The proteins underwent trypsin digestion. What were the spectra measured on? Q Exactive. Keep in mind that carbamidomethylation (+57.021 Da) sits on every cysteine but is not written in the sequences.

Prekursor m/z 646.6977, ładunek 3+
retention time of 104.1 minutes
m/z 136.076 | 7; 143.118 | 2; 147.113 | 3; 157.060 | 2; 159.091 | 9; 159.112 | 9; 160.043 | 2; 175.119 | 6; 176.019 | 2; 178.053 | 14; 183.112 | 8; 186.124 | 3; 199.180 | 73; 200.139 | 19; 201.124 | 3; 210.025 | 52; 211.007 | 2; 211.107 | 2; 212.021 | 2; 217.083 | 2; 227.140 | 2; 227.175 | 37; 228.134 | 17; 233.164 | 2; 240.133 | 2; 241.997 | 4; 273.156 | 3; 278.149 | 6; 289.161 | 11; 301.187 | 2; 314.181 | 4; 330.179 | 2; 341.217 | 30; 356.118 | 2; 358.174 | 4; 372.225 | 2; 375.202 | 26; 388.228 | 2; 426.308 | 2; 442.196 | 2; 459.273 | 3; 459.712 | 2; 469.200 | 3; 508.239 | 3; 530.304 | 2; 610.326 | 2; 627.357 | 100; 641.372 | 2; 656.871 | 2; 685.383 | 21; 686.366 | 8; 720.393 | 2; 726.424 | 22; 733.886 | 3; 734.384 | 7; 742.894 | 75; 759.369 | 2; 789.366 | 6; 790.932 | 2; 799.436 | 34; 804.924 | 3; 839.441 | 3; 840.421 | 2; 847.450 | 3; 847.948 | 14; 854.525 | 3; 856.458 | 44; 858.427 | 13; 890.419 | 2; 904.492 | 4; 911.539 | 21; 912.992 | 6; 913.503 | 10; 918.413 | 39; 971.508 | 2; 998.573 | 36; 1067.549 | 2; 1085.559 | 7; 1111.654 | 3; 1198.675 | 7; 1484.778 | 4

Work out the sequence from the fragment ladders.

A precursor at m/z 646.6977 with charge 3+ means a neutral mass of 1937.071 Da.

The y-ion series, read from the C-terminus, with a start of 19.018 (water plus a proton):
y1 175.119: +156.101 = R
y? 289.161: +114.042 = a gap consistent with N, or G + G
y? 388.228: +99.067 = V
y? 530.304: +142.076 = a gap consistent with A + A
y? 627.357: +97.053 = P
y? 726.424: +99.067 = V
y? 854.525: +128.101 = K
y? 911.539: +57.014 = G
y? 998.573: +87.034 = S
y? 1111.654: +113.081 = L/I
y? 1484.778: +373.124 = a stretch of undetermined residues
What remains between the final y ion and the whole peptide (MH+)? 453.30 = a stretch of undetermined residues

Here is the b series, read from the N-terminus and starting from a proton (1.007):
b2 227.175: +226.168 = a gap consistent with L/I + L/I
b3 341.217: +114.042 = N

Between the cleavages of b 341.217 and y 1484.778, by the precursor mass: 113.09 = L/I

The steps fix [226.168 Da]NL[373.124 Da]LSGKVP[142.076 Da]V[114.042 Da]R, where a mass stands for residues that they leave open. Leu and Ile weigh the same, so both are written L.

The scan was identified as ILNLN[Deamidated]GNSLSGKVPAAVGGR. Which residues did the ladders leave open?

226.168: IL, 226.168 by calculation
373.124: N[Deamidated]GNS, 373.123 by calculation
142.076: AA, 142.074 by calculation
114.042: GG, 114.043 by calculation
Calculated mass 1937.069 Da; observed 1937.071 Da.

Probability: 0.99
Labelled peaks:
- 627.36: y7
- 742.89: y16 2+
- 199.18: a2
- 856.46: y18 2+
- 227.18: b2
- 998.57: y11
- 799.44: y17 2+
- 341.22: b3
- 726.42: y8
- 685.38: y15 2+
- 911.54: y10
- 200.14: internal LN-CO
- 228.13: internal LN
- 847.95: y18-NH3 2+
- 289.16: y3
- 183.11: internal SL-H2O
- 734.38: y16-NH3 2+
- 175.12: y1
- 912.99: y19 2+
- 314.18: y7 2+
- 904.49: y19-NH3 2+
- 1484.78: y16
- 733.89: y16-H2O 2+
- 854.53: y9
- 273.16: internal SGK
- 201.12: internal SL
- 847.45: y18-H2O 2+
- 1111.65: y12
- 186.12: internal GK
- 530.30: y6
- 388.23: y4
- 240.13: internal PAA
- 610.33: y7-NH3
- 656.87: y14 2+
- 372.23: internal SGKV